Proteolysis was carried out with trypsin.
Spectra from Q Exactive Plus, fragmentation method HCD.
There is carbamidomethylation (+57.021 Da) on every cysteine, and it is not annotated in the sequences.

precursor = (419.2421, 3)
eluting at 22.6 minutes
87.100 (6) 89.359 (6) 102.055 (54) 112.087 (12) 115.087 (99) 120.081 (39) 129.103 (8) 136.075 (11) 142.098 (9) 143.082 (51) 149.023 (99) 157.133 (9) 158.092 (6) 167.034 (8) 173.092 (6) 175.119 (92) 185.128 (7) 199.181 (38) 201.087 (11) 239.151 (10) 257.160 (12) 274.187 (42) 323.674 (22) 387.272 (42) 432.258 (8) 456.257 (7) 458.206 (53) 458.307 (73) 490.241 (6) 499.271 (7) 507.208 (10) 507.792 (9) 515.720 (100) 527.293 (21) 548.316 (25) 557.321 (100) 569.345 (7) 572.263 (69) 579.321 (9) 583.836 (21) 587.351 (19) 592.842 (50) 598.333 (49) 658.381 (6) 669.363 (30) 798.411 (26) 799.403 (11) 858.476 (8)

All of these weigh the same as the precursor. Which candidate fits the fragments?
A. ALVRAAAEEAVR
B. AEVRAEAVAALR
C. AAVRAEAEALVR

It's C: AAVRAEAEALVR. Matched b and y ions by option: 5 for A, 5 for B and 14 for C.

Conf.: 99%
Fragment matches: y10 2+ = 557.321, a2 = 115.087, y1 = 175.119, y4 = 458.307, Imm-E = 102.055, b2 = 143.082, y11 2+ = 592.842, b6 = 598.333, y2 = 274.187, y3 = 387.272, b7 = 669.363, b8 = 798.411, y10-H2O 2+ = 548.316, y11-H2O 2+ = 583.836, y5 = 587.351, y2-NH3 = 257.160, Imm-R-NH3 = 112.087, int. AE = 201.087, y9 2+ = 507.792, int. AL-CO = 157.133, y8 = 858.476, y9-NH3 2+ = 499.271, int. VRAE = 456.257, y5-H2O = 569.345, int. AL = 185.128, y6 = 658.381, y1-NH3 = 158.092, int. AE-CO = 173.092